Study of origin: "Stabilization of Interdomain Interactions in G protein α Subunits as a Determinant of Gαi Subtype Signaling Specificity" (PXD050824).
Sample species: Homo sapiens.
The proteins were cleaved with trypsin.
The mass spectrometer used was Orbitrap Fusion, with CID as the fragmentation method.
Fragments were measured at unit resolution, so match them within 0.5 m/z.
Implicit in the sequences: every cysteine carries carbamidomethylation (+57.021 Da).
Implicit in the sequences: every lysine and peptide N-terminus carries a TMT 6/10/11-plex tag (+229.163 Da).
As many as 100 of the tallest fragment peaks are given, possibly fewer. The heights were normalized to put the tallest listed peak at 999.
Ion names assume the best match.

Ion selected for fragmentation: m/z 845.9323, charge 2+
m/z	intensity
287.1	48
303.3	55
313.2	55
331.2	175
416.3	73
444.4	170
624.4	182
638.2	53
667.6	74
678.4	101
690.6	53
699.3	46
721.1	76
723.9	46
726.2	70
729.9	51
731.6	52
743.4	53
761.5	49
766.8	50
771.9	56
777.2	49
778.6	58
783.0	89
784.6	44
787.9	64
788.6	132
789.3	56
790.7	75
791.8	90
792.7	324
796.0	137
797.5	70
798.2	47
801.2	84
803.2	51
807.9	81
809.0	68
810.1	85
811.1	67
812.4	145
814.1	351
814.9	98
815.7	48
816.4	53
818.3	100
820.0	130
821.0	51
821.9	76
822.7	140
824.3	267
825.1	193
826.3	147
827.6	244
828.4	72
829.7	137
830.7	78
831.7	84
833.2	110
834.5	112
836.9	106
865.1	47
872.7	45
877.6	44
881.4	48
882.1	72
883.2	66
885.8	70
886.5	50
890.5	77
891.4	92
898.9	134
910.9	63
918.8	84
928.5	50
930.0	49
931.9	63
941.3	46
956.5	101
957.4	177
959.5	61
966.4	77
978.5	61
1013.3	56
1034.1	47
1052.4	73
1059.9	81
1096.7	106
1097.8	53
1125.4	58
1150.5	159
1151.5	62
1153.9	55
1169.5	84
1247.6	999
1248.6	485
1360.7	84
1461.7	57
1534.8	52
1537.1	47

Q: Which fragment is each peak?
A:
y7 966.4
y9 1150.5
y10 1247.6
y10^2 624.4
y11 1360.7
b1 331.2
b2 444.4
a1 303.3
a2 416.3
prec-H2O^2 836.9
y9 13C 1151.5
y10 13C 1248.6

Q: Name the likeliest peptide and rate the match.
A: TLPPSPNWYCAR
Reliability: 0.95

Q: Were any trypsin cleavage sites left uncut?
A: No missed cleavages.

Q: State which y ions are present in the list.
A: y7, y9, y10 and y11.